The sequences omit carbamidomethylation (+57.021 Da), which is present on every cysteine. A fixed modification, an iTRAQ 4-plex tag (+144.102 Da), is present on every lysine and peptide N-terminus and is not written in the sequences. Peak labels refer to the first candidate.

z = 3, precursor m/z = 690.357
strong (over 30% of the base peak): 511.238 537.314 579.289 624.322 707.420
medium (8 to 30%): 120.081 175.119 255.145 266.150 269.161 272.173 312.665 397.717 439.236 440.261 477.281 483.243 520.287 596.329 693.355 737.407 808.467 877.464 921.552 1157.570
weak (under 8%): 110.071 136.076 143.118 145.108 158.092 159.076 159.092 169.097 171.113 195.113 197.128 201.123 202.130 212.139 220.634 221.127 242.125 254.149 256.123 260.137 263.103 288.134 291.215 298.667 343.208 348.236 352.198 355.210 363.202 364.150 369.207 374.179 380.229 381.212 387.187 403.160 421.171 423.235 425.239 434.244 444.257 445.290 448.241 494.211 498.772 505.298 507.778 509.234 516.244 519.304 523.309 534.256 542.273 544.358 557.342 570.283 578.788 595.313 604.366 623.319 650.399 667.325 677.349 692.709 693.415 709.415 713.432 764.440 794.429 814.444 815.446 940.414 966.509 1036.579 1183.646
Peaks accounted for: -
Peptide matches: not identified

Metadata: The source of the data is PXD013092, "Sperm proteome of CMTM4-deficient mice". The biological material was derived from Mus musculus. Recorded for this sample: material: sperm; itraq mix: Cmtm4 knockout and wild type. The protease here was trypsin. Spectra were acquired on Q Exactive.